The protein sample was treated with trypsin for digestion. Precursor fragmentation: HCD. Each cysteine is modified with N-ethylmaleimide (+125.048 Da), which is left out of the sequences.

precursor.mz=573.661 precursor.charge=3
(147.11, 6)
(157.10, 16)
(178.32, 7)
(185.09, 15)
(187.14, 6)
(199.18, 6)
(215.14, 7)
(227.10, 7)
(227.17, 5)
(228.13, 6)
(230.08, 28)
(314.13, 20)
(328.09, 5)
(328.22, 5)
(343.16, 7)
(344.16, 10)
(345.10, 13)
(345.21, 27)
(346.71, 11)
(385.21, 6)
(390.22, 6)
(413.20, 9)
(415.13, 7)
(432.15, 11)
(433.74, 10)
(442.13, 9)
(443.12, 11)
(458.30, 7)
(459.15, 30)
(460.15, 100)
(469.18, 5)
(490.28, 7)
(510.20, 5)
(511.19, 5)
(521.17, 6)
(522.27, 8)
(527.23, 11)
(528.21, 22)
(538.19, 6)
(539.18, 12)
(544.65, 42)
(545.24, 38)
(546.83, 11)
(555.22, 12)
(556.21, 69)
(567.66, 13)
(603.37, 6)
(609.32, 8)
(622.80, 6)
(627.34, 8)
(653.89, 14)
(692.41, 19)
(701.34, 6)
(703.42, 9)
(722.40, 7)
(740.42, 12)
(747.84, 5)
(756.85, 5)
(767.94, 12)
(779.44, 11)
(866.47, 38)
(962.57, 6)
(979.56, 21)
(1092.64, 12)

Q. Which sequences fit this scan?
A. SPEVTLLLSSPHIPTK
Match probability: 0.99
Runners-up: none

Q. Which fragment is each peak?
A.
m/z 147.11: y1
m/z 345.21: y3
m/z 458.30: y4
m/z 692.41: y6
m/z 346.71: y6^2+
m/z 779.44: y7
m/z 390.22: y7^2+
m/z 866.47: y8
m/z 433.74: y8^2+
m/z 979.56: y9
m/z 490.28: y9^2+
m/z 1092.64: y10
m/z 546.83: y10^2+
m/z 603.37: y11^2+
m/z 653.89: y12^2+
m/z 703.42: y13^2+
m/z 767.94: y14^2+
m/z 544.65: y15^3+
m/z 185.09: b2
m/z 314.13: b3
m/z 413.20: b4
m/z 627.34: b6
m/z 740.42: b7
m/z 609.32: b6-H2O
m/z 157.10: a2
m/z 385.21: a4
m/z 567.66: p-H2O^3+
m/z 328.22: TLL internal